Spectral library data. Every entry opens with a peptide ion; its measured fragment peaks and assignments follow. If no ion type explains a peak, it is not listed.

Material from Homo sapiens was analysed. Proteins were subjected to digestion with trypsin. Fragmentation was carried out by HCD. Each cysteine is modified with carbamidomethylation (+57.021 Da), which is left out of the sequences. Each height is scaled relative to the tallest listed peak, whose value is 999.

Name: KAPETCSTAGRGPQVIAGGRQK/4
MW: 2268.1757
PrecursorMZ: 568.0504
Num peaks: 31
129.102 559 y(1)-H2O
133.043 82 immonium C(cam)
183.113 47 b(2)-NH3
199.109 97 int PE-CO
200.140 152 b(2)
227.103 172 int PE
273.162 66 y(5)^2
308.682 137 y(6)^2
365.219 171 y(7)^2
426.241 48 b(4)
429.199 50 b(8)-H2O^2
545.313 480 y(5)
599.329 60 y(6)-NH3
616.352 999 y(6)
657.320 105 b(13)^2
662.389 144 y(13)^2
690.690 391 y(20)^3
691.026 554 y(20)^3 13C
697.904 186 y(14)^2
712.832 84 b(14)-NH3^2
714.359 162 y(21)^3
721.347 732 b(14)^2
729.433 336 y(7)
748.420 156 y(15)^2
762.376 105 b(15)-NH3^2
770.881 711 b(15)^2
774.344 100 b(7)
791.946 215 y(16)^2
871.959 80 y(17)^2
922.481 156 y(18)^2
987.009 83 y(19)^2
Estimated probability: 0.99

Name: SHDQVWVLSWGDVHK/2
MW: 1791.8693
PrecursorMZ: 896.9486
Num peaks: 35
110.072 444 immonium H
129.103 83 y(1)-H2O
159.093 43 immonium W
197.105 89 a(2)
207.090 114 b(2)-H2O
225.100 999 b(2)
237.136 230 int VH
244.094 136 int DQ
253.096 109 int HD
266.162 251 y(2)-H2O
284.174 188 y(2)
322.117 417 b(3)-H2O
340.127 341 b(3)
343.164 78 int DQV
381.154 75 int HDQ
383.243 156 y(3)
468.187 412 b(4)
498.271 37 y(4)
537.286 31 y(5)-H2O
539.264 186 a(5)
549.251 137 b(5)-H2O
550.231 158 b(5)-NH3
555.296 140 y(5)
567.257 379 b(5)
723.365 34 y(6)-H2O
741.375 150 y(6)
753.339 133 b(6)
828.406 227 y(7)
852.408 107 b(7)
923.480 67 y(8)-H2O
941.488 244 y(8)
965.494 80 b(8)
1040.559 170 y(9)
1052.523 29 b(9)
1226.639 265 y(10)
Estimated probability: 0.99